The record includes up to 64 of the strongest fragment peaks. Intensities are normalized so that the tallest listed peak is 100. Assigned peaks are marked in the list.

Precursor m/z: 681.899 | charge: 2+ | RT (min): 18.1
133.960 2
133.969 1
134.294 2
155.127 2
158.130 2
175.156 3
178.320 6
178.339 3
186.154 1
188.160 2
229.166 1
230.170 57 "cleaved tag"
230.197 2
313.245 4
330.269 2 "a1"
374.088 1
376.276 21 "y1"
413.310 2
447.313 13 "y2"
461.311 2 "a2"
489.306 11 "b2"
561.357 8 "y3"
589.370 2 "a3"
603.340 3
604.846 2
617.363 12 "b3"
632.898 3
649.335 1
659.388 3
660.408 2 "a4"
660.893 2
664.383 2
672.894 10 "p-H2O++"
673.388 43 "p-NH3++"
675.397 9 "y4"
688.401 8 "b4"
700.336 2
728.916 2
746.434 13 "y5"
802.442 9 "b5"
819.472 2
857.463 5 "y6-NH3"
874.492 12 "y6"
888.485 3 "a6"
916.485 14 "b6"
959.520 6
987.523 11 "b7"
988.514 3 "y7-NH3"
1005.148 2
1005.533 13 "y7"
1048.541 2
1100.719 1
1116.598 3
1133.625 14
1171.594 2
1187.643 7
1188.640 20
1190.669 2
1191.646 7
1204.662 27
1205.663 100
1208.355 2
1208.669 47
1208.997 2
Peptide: K(tmt)MQANNAK(tmt) (85%) / (tmt)-KMQANNAK(tmt) (10%)
The peaks do not settle the modification site.
Modifications: a TMT 6/10/11-plex tag on K1 and a TMT 6/10/11-plex tag on K8
Calculated monoisotopic mass: 1361.7855 Da
Explained intensity: 49%
Cleavages seen: 7 of 7
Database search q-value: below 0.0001

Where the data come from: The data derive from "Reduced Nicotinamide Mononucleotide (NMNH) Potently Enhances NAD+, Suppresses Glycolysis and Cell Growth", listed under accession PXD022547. The sample was taken from Homo sapiens. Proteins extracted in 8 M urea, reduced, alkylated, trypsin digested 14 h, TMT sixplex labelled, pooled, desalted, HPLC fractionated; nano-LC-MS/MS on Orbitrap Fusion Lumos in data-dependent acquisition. Sample details: material: cultured cells. The enzyme used for digestion was trypsin. Spectra were acquired by HCD fragmentation; the instrument was Orbitrap Fusion Lumos.